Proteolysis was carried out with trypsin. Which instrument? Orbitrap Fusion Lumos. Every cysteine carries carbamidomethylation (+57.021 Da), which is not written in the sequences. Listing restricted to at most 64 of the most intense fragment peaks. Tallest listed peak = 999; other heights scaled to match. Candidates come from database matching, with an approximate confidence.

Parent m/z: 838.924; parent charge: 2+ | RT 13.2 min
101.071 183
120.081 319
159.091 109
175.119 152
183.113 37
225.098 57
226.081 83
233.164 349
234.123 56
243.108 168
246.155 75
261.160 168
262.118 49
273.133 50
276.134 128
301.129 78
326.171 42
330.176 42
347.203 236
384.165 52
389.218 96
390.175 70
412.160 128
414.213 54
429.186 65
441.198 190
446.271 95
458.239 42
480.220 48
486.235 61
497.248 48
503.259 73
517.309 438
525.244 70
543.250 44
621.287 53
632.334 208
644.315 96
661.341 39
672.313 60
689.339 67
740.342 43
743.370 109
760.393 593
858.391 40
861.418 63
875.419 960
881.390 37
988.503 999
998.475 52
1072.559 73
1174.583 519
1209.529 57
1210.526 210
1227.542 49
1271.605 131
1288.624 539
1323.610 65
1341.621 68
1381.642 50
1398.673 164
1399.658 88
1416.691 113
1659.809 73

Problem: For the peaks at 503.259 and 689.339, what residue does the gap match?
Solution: Gap 186.080: tryptophan (W), residue mass 186.079.

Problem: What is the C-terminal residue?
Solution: That is arginine (R).

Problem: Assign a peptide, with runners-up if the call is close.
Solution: LFQNWLDQDAVTAR [99%]

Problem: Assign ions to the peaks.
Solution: imm Q = 101.071; imm F = 120.081; imm W = 159.091; y1 = 175.119; a2 = 233.164; internal QN = 243.108; y2 = 246.155; b2 = 261.160; internal NW-CO = 273.133; internal FQ = 276.134; internal NW = 301.129; y3-NH3 = 330.176; y3 = 347.203; b3 = 389.218; internal FQN = 390.175; internal NWL = 414.213; internal QNW = 429.186; y4 = 446.271; b4-NH3 = 486.235; b4 = 503.259; y5 = 517.309; y6 = 632.334; a5 = 661.341; b5-NH3 = 672.313; b5 = 689.339; y7-NH3 = 743.370; y7 = 760.393; y8-NH3 = 858.391; y8 = 875.419; y9 = 988.503; y10 = 1174.583; y11-NH3 = 1271.605; y11 = 1288.624; y12-H2O = 1398.673; y12-NH3 = 1399.658; y12 = 1416.691